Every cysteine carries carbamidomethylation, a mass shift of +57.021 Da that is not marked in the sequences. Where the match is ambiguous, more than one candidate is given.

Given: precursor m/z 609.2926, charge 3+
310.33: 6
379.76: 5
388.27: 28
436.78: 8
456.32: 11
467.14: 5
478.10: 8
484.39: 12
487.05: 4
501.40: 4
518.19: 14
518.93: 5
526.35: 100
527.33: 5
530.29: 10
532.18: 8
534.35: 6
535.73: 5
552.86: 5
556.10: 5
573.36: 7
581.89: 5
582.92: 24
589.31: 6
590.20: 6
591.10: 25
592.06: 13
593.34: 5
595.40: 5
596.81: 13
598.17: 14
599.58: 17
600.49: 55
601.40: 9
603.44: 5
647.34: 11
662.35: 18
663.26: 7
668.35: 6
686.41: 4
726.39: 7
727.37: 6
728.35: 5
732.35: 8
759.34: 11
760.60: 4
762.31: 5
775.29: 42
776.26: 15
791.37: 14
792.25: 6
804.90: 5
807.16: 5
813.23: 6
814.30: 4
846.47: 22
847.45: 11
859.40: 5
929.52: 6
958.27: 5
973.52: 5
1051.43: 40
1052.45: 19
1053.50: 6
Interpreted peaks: y4 = 478.10, y6 = 662.35, y7 = 791.37, y9 = 1051.43, y9 2+ = 526.35, y10 2+ = 590.20, b6 = 775.29, b6 2+ = 388.27, b7 2+ = 436.78, b8 2+ = 518.19, b9 2+ = 582.92, b12 2+ = 732.35, y6 13C = 663.26, b6 13C = 776.26, y7 13C = 792.25, y9 13C = 1052.45
Potential peptides:
1. FRDDIQPYEALDESK: 99%
Modified residues: none
Molecular formula: C80H120N20O29
Calculated mass: 1824.8530 Da
Share of listed intensity explained: 46%
Source protein: NAD-dependent epimerase/dehydratase domain-containing protein (KP509_32G073400, A0A8T2QW73)
Position in protein: 145-159
Protein's organism: Ceratopteris richardii

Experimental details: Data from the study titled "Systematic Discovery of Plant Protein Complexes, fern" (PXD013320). Organism(s): Ceratopteris richardii. The sample: run type: fraction series; material: frond extract; extract: native extract, size exclusion chromatography. Digestion enzyme: trypsin. Source instrument: Orbitrap Fusion. Fragment m/z values are accurate only to about 0.5.